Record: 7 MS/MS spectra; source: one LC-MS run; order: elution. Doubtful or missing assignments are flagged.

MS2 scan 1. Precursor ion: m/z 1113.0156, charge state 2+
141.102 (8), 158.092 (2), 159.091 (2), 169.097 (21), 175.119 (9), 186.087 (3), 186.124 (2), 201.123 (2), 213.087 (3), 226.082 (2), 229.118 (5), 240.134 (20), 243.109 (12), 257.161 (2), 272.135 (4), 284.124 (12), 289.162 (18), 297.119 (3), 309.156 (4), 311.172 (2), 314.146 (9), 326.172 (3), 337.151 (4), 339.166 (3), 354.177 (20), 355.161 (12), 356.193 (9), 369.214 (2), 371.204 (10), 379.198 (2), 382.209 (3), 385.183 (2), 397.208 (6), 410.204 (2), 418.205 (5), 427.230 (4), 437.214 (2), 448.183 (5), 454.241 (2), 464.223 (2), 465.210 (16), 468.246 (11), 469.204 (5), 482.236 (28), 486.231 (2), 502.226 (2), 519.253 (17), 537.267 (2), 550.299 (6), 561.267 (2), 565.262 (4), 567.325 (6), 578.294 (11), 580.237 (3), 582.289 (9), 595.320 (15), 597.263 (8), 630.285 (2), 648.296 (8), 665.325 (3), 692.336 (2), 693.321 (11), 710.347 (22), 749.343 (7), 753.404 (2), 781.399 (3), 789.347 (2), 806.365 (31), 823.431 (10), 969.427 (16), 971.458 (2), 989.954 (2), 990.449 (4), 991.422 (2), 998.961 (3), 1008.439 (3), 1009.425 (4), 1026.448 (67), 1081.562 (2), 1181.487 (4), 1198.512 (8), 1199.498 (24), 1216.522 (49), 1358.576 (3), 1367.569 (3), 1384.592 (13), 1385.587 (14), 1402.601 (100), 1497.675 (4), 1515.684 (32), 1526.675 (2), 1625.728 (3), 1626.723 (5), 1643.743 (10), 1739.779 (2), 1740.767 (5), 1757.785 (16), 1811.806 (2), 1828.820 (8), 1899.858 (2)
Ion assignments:
- 175.119: y1
- 289.162: y2
- 418.205: y3
- 519.253: y4
- 648.296: y5
- 749.343: y6
- 806.365: y7
- 969.427: y8
- 1026.448: y9
- 1216.522: y10
- 1402.601: y11
- 1515.684: y12
- 1643.743: y13
- 1757.785: y14
- 1828.820: y15
- 1899.858: y16
- 998.961: y17++
- 229.118: b2
- 326.172: b3
- 397.208: b4
- 468.246: b5
- 582.289: b6
- 710.347: b7
- 823.431: b8
- 158.092: y1-NH3
- 272.135: y2-NH3
- 502.226: y4-NH3
- 630.285: y5-H2O
- 1008.439: y9-H2O
- 1009.425: y9-NH3
- 1198.512: y10-H2O
- 1199.498: y10-NH3
- 1384.592: y11-H2O
- 1385.587: y11-NH3
- 1497.675: y12-H2O
- 1625.728: y13-H2O
- 1626.723: y13-NH3
- 1739.779: y14-H2O
- 1740.767: y14-NH3
- 1811.806: y15-NH3
- 989.954: y17-H2O++
- 990.449: y17-NH3++
- 379.198: b4-H2O
- 565.262: b6-NH3
- 692.336: b7-H2O
- 693.321: b7-NH3
- 201.123: a2
- 369.214: a4
- 141.102: int PA-CO
- 169.097: int PA
- 186.087: int AN
- 213.087: int DP
- 240.134: int PAA
- 243.109: int NQ
- 284.124: int DPA
- 314.146: int ANQ
- 354.177: int PAAN
- 355.161: int DPAA
- 356.193: int NQI
- 385.183: int AANQ
- 427.230: int ANQI
- 482.236: int PAANQ
- 595.320: int PAANQI
- 159.091: imm W
Suggested sequence: IDPAANQIWW[Trp->Kynurenin]GYGTETENR (fairly confident, 90%)
Precursor mass error: -0.8 ppm | Order not shown by the fragments: I1-D2

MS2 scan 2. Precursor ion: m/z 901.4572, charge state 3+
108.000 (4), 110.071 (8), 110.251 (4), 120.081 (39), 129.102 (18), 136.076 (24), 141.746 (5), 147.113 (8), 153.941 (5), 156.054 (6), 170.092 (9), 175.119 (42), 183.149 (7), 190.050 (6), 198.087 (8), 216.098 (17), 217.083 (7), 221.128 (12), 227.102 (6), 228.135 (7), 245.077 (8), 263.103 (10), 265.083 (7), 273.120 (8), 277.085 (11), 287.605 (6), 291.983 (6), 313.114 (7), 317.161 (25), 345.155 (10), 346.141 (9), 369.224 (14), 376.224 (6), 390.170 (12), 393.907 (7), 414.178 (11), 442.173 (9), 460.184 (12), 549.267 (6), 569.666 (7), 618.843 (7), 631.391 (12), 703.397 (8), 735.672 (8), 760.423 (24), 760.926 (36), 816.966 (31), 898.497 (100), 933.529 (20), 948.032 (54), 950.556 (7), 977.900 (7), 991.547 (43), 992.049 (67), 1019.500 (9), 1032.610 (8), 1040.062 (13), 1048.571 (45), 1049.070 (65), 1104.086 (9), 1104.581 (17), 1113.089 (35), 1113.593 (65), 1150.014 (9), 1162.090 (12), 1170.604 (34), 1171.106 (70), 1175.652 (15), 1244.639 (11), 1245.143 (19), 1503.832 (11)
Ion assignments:
- 175.119: y1
- 631.391: y5
- 950.556: y7
- 703.397: y11++
- 760.423: y12++
- 816.966: y13++
- 898.497: y14++
- 948.032: y15++
- 991.547: y16++
- 1048.571: y17++
- 1113.089: y18++
- 1170.604: y19++
- 216.098: b3
- 933.529: y7-NH3
- 1175.652: y9-NH3
- 1040.062: y17-NH3++
- 1104.086: y18-H2O++
- 1104.581: y18-NH3++
- 1162.090: y19-NH3++
- 198.087: b3-H2O
- 345.155: b4-H2O
- 460.184: b5-H2O
- 217.083: int DE-CO
- 228.135: int IN
- 245.077: int DE
- 263.103: int FD
- 376.224: int VYI
- 120.081: imm F
- 136.076: imm Y
- 760.926: y12++ iso1
- 992.049: y16++ iso1
- 1049.070: y17++ iso1
- 1113.593: y18++ iso1
- 1171.106: y19++ iso1
Suggested sequence: GGTFDENSVYINNVE[Methyl]VYRPFLVR (fairly confident, 85%)
Precursor mass error: -0.1 ppm | Order not shown by the fragments: G1-T3, N13-V16, Y17-R18, P19-V22

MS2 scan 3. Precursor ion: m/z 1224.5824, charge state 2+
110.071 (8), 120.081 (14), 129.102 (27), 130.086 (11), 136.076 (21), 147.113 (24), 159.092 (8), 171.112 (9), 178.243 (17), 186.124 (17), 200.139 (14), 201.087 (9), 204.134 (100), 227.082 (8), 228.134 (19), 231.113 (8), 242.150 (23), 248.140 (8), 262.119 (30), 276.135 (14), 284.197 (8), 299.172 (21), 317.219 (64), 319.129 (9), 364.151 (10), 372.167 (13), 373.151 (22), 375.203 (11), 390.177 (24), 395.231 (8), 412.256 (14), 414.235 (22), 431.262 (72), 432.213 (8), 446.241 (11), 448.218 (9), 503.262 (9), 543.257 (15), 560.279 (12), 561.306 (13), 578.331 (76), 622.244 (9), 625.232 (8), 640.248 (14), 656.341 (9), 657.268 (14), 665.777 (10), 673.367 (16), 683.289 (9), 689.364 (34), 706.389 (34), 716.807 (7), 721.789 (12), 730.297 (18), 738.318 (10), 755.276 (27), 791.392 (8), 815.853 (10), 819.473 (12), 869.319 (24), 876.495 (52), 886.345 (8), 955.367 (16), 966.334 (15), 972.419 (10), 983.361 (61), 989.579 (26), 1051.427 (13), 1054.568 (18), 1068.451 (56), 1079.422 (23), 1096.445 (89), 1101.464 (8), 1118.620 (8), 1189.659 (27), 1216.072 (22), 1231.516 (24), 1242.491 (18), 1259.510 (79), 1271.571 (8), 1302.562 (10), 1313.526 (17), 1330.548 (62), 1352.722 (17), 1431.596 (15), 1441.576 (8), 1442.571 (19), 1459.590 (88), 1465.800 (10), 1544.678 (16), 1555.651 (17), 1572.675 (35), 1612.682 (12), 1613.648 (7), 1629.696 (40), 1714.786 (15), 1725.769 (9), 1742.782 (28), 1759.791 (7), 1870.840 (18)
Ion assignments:
- 147.113: y1
- 204.134: y2
- 317.219: y3
- 431.262: y4
- 578.331: y5
- 706.389: y6
- 819.473: y7
- 876.495: y8
- 989.579: y9
- 1118.620: y10
- 1189.659: y11
- 1352.722: y12
- 1465.800: y13
- 640.248: b5
- 755.276: b6
- 869.319: b7
- 983.361: b8
- 1096.445: b9
- 1259.510: b10
- 1330.548: b11
- 665.777: b11++
- 1459.590: b12
- 730.297: b12++
- 1572.675: b13
- 1629.696: b14
- 1742.782: b15
- 1870.840: b16
- 129.102: y1-H2O
- 130.086: y1-NH3
- 186.124: y2-H2O
- 414.235: y4-NH3
- 561.306: y5-NH3
- 689.364: y6-NH3
- 966.334: b8-NH3
- 1079.422: b9-NH3
- 1242.491: b10-NH3
- 1313.526: b11-NH3
- 657.268: b11-NH3++
- 1441.576: b12-H2O
- 1442.571: b12-NH3
- 721.789: b12-NH3++
- 1555.651: b13-NH3
- 1612.682: b14-NH3
- 955.367: a8
- 1068.451: a9
- 1231.516: a10
- 1431.596: a12
- 1544.678: a13
- 1714.786: a15
- 1216.072: precursor-NH3++
- 171.112: int LG
- 200.139: int NL-CO
- 201.087: int AE
- 228.134: int NL
- 242.150: int LQ
- 248.140: int QF-CO
- 262.119: int FN
- 276.135: int QF
- 284.197: int LGL
- 299.172: int GLQ
- 364.151: int YAE
- 375.203: int FNL
- 390.177: int QFN
- 412.256: int LGLQ
- 446.241: int GLQF
- 503.262: int LQFN
- 110.071: imm H
- 120.081: imm F
- 136.076: imm Y
- 159.092: imm W
Suggested sequence: GWDSH[Carbamidomethyl]DNNLYAELGLQFNLGK (leaning, 70%); GWD[Carbamidomethyl]SHDNNLYAELGLQFNLGK (doubtful, 5%)
The fragments leave the site open.

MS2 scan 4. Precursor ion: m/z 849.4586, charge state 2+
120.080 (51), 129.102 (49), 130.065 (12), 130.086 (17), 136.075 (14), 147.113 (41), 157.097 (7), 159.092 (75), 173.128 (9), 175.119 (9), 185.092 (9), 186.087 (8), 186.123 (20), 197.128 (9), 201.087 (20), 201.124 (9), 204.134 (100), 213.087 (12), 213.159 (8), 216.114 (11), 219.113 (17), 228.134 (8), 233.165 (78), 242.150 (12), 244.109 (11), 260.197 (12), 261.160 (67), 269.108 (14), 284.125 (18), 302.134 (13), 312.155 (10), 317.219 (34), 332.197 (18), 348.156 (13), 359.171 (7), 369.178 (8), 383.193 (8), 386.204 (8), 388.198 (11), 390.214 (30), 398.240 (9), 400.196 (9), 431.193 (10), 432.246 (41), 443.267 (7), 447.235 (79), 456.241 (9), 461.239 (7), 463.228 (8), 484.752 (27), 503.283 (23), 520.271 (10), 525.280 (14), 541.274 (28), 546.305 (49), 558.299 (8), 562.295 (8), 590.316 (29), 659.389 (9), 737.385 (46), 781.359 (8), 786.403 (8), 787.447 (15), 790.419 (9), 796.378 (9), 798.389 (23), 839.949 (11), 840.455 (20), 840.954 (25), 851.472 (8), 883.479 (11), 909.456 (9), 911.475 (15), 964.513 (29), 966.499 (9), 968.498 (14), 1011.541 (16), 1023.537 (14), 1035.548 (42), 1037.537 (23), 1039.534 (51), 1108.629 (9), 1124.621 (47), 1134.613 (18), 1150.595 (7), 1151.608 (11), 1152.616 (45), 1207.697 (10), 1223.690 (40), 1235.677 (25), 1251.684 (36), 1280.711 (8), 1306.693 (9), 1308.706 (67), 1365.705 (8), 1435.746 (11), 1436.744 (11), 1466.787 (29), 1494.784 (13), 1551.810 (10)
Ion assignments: no assignments
Suggested sequence: no confident match

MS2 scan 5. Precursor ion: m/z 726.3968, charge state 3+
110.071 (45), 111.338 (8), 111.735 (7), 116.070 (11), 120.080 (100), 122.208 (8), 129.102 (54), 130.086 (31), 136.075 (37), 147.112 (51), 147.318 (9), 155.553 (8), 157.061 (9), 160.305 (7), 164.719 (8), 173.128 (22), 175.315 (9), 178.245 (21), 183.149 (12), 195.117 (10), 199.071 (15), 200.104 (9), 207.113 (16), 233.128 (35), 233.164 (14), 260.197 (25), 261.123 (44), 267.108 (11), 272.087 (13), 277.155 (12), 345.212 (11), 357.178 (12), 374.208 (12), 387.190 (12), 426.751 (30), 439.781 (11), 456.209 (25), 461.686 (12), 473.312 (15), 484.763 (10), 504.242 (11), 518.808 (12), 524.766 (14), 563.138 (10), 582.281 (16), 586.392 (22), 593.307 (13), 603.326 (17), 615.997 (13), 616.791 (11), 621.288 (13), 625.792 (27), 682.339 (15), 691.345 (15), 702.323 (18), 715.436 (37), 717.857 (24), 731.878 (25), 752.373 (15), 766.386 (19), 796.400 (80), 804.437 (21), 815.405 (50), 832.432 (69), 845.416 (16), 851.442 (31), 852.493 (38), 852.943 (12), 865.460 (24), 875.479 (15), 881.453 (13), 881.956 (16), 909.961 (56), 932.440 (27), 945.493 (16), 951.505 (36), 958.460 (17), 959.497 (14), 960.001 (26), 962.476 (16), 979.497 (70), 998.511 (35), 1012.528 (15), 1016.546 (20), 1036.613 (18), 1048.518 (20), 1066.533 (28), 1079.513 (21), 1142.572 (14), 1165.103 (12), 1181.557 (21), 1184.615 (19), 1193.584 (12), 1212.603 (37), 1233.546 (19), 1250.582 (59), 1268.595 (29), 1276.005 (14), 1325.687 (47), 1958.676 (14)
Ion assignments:
- 147.112: y1
- 260.197: y2
- 473.312: y5
- 586.392: y6
- 715.436: y7
- 852.493: y8
- 426.751: y8++
- 1036.613: y10
- 518.808: y10++
- 603.326: b5
- 766.386: b6
- 865.460: b7
- 1012.528: b8
- 1212.603: b10
- 1325.687: b11
- 731.878: b12++
- 796.400: b13++
- 852.943: b14++
- 881.453: b15++
- 909.961: b16++
- 959.497: b17++
- 129.102: y1-H2O
- 130.086: y1-NH3
- 1184.615: a10
- 357.178: int EIGG
- 110.071: imm H
- 120.080: imm F
- 136.075: imm Y
- 881.956: b15++ iso1
- 960.001: b17++ iso1
Suggested sequence: RGFE[Methyl]VYVFEALHEIGGVLK (leaning, 80%); RGFEVYVFE[Methyl]ALHEIGGVLK (doubtful, 5%)
The fragments leave the site open.

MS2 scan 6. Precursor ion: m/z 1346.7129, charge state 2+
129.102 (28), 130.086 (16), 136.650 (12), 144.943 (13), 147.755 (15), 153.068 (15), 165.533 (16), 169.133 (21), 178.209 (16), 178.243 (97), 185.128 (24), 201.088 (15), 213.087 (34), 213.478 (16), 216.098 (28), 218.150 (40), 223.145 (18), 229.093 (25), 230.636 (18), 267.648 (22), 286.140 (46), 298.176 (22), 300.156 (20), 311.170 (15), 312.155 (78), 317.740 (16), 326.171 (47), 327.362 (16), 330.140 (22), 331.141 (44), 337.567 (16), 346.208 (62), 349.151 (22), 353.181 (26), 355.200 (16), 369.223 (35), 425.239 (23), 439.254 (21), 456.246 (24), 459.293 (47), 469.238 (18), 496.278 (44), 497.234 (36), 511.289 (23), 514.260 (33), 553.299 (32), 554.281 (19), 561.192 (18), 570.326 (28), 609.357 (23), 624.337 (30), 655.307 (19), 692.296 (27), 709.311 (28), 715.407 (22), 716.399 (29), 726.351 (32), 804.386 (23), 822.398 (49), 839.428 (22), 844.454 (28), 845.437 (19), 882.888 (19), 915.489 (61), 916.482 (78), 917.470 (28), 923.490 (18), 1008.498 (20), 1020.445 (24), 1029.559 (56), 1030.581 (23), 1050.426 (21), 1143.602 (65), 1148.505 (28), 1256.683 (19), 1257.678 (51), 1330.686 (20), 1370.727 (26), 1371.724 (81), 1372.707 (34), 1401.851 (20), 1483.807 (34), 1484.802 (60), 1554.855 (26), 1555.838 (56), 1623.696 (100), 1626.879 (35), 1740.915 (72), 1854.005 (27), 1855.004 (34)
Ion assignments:
- 218.150: y2
- 346.208: y4
- 459.293: y5
- 716.399: y7
- 845.437: y8
- 916.482: y9
- 1029.559: y10
- 1257.678: y12
- 1371.724: y13
- 1484.802: y14
- 1555.838: y15
- 1626.879: y16
- 1740.915: y17
- 1854.005: y18
- 185.128: b2
- 514.260: b5
- 726.351: b7
- 839.428: b8
- 129.102: y1-H2O
- 130.086: y1-NH3
- 497.234: b5-NH3
- 709.311: b7-NH3
- 822.398: b8-NH3
- 300.156: int DIA
- 326.171: int PDL
- 330.140: int TNN
- 439.254: int PDLL
- 456.246: int DLLN
- 553.299: int PDLLN
- 624.337: int PDLLNA
- 1855.004: y18 iso1
Suggested sequence: ALTNNPDLLNAALNIDIAEQQ[Deamidated]LGAAK (doubtful, 35%); ALTNNPDLLNAALN[Deamidated]IDIAEQQLGAAK (doubtful, 35%); ALTNNPDLLNAALNIDIAEQ[Deamidated]QLGAAK (doubtful, 25%)
The fragments leave the site open.

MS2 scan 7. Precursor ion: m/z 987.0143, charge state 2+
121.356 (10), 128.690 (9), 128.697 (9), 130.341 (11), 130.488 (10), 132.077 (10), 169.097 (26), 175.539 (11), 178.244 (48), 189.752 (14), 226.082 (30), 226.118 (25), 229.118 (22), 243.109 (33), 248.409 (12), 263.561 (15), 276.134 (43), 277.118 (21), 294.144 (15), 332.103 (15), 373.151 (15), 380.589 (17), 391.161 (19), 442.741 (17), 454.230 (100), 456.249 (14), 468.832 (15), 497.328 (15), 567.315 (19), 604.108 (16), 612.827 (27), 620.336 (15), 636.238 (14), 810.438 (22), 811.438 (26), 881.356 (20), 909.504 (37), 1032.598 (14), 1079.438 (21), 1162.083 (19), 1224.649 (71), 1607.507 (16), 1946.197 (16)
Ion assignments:
- 294.144: y2
- 169.097: b2
- 226.118: b3
- 454.230: b5
- 567.315: b6
- 810.438: b8
- 909.504: b9
- 1224.649: b12
- 612.827: b12++
- 276.134: y2-H2O
- 277.118: y2-NH3
- 391.161: y3-NH3
- 229.118: int LD
- 243.109: int NQ
Suggested sequence: [Delta:H(2)C(2)]-AAGLDIKDVLSDIVENQF (tentative, 40%)

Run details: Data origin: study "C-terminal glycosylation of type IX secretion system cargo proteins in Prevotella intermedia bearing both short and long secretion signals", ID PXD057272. Sampled organism(s): Prevotella intermedia ATCC 25611 = DSM 20706. Conditions of this sample: strain: ATCC 25611; medium: brain-heart infusion and tryptic soy broth with hemin, vitamin K and cysteine; time: 24 h growth. The proteins were cleaved with trypsin. Mass spectrometer used: Orbitrap Fusion Lumos.